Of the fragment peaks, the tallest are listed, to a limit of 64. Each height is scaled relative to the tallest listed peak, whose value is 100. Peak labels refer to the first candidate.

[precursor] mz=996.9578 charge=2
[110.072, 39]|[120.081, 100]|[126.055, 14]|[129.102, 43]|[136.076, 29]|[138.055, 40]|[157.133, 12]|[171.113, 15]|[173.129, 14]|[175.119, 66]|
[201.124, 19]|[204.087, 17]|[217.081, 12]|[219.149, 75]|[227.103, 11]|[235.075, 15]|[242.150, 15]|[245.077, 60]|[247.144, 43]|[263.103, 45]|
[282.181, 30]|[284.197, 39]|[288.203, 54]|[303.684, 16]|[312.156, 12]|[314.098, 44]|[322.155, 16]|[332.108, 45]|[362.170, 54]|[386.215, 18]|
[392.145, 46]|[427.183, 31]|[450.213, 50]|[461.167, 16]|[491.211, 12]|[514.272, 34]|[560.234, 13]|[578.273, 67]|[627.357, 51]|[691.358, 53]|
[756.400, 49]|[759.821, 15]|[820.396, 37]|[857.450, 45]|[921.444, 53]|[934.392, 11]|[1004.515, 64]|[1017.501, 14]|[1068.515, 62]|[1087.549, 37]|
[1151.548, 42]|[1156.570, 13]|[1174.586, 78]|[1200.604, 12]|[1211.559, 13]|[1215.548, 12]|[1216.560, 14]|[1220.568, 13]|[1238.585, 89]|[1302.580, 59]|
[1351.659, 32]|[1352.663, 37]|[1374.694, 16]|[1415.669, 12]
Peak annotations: imm F = 120.081, y10-CH4SO = 1238.585, a2 = 219.149, y4 = 578.273, y1 = 175.119, y8-CH4SO = 1004.515, y8 = 1068.515, b3 = 362.170, y5 = 691.358, y7 = 921.444, y5-CH4SO = 627.357, y3 = 450.213, y6-CH4SO = 756.400, int. FDE = 392.145, y7-CH4SO = 857.450, int. DES = 332.108, int. DES-H2O = 314.098, b2 = 247.144, y9-CH4SO = 1151.548, y11-CH4SO isotope = 1352.663, y6 = 820.396, y4-CH4SO = 514.272, y11-CH4SO = 1351.659, y3-CH4SO = 386.215, y2 = 322.155, y9 isotope = 1216.560, b5-H2O = 560.234, y11 = 1415.669, y9 = 1215.548, b4 = 491.211
Assignment: VFDESLSM(+15.99)FTELQQM(+15.99)R
How sure: confident, 99%
Alternative assignments: none close
Modified residues: oxidation on M8 and oxidation on M15 | Chemical formula: C85H133N21O30S2 | Mass error: +2.1 ppm | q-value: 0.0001 | Source protein: Peptidylprolyl isomerase domain and WD repeat-containing protein 1 (PPWD1, Q96BP3) | Organism: Homo sapiens | Observed mass: 1991.901 Da

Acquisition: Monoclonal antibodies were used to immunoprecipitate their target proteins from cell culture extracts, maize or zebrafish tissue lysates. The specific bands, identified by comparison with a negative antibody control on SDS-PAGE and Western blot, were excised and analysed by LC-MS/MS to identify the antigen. Recorded for this sample: material: SDS-PAGE gel band of immunoprecipitate; treatment: immunoprecipitation with monoclonal antibody; extract: antibody pull-down, in-gel digest. Cleavage enzyme: trypsin. Note that fragmentation was by HCD.